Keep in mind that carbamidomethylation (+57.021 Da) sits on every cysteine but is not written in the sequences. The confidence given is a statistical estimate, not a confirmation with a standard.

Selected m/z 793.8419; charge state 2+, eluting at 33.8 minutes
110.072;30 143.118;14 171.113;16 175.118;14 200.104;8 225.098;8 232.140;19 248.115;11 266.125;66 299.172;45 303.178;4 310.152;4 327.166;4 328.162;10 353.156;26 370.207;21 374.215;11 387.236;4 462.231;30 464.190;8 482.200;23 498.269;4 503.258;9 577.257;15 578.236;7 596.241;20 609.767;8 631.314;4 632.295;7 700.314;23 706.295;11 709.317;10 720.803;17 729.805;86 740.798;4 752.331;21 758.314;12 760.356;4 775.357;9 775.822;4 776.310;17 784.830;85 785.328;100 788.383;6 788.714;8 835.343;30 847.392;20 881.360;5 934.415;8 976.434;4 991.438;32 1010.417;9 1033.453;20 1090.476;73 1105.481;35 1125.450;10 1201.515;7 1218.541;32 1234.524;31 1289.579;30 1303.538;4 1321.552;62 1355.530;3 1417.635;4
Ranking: {"AGHSENGVEEDTEGR": "99%"}
Modifications: none | Molecular formula: C61H95N21O29 | Theoretical neutral mass: 1585.6605 Da | Mass error: +5.5 ppm | Share of listed intensity explained: 65% | Backbone bonds with an ion: 13 of 14 | Source protein: Opioid growth factor receptor (OGFR, Q9NZT2) | Precursor neutral mass: 1585.669 Da | Residues the ladder does not order: T12-E13
Labelled peaks:
m/z 785.328: precursor-NH3(2+)
m/z 729.805: y13(2+)
m/z 784.830: precursor-H2O(2+)
m/z 266.125: b3
m/z 1321.552: y12
m/z 1105.481: y10
m/z 991.438: y9
m/z 1234.524: y11
m/z 110.072: immonium H
m/z 462.231: y4
m/z 835.343: y7
m/z 353.156: b4
m/z 482.200: b5
m/z 752.331: b8
m/z 596.241: b6
m/z 232.140: y2
m/z 720.803: y13-H2O(2+)
m/z 577.257: y5
m/z 175.118: y1
m/z 758.314: y14(2+)
m/z 706.295: y6
m/z 248.115: b3-H2O
m/z 1125.450: b11
m/z 1010.417: b10
m/z 464.190: b5-H2O
m/z 934.415: y8
m/z 225.098: int HS
m/z 578.236: b6-H2O
m/z 1303.538: y12-H2O
m/z 1355.530: b13

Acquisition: The sample was taken from Homo sapiens. Sample conditions: material: glioblastoma cell line cells. Fragmentation was done with HCD.